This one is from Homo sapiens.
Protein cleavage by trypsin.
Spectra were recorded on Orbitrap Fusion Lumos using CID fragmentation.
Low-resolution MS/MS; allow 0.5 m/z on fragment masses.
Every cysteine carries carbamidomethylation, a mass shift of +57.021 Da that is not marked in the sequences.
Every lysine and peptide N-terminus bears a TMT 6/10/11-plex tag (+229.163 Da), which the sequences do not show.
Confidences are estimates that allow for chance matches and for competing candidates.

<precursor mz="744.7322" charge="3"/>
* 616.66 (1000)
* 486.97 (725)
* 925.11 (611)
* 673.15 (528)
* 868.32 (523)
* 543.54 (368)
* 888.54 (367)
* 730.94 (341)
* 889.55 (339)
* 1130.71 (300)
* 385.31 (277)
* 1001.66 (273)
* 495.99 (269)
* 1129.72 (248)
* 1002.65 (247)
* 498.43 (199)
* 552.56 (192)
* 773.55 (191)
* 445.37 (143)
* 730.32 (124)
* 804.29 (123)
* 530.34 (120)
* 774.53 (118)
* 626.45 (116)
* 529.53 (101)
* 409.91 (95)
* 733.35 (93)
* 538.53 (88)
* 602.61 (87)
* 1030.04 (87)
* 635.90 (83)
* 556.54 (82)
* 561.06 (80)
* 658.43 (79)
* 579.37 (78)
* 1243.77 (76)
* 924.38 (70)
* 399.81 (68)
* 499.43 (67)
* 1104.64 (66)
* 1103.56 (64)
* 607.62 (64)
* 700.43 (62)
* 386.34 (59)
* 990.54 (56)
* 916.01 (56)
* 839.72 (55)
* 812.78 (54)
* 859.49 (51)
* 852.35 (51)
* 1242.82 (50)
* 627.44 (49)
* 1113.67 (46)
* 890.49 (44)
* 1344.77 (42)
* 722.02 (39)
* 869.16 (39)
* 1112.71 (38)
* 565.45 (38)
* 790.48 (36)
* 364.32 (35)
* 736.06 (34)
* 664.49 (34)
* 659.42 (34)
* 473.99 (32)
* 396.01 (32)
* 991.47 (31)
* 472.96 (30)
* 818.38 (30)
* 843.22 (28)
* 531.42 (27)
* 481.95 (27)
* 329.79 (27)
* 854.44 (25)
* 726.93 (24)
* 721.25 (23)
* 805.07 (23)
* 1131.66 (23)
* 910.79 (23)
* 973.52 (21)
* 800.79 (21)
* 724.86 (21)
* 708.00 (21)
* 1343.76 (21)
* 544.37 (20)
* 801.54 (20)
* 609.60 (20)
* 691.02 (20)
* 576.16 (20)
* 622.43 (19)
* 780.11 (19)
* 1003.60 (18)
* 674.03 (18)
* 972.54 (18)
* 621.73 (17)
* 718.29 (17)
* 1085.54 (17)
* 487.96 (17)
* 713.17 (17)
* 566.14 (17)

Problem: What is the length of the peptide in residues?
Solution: Number of residues: 16.

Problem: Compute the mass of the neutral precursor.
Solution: With 1.00728 as the proton mass, (m/z − 1.00728) × 3 = 2231.175 Da.

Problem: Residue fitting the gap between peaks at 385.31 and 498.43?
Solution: The observed gap, 113.12, agrees with the residue mass of leucine or isoleucine (L/I), 113.08.

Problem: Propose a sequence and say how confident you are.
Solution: {"YHQCATIQLDFQLPIR": "99%"}

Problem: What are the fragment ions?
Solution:
mz,ion
385.31,y3
498.43,y4
626.45,y5
773.55,y6
888.54,y7
1001.66,y8
1129.72,y9
565.45,y9++
1242.82,y10
1343.76,y11
708.00,y12++
530.34,b2
658.43,b3
329.79,b3++
818.38,b4
409.91,b4++
990.54,b6
495.99,b6++
1103.56,b7
552.56,b7++
616.66,b8++
1344.77,b9
673.15,b9++
730.32,b10++
804.29,b11++
868.32,b12++
1112.71,y9-NH3
556.54,y9-H2O++
790.48,a4
386.34,y3 M+1
499.43,y4 M+1
531.42,b2 M+1
627.44,y5 M+1
659.42,b3 M+1
774.53,y6 M+1
991.47,b6 M+1

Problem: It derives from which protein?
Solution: Threonine--tRNA ligase 2, cytoplasmic (TARS3, A2RTX5), residues 634 to 649; number of other genes with the same peptide: 1.

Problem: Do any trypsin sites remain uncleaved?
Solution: No missed sites.

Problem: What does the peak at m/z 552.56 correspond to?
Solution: At m/z 552.56 the ion is b7++, which denotes the first 7 residues (YHQCATI), charge 2+.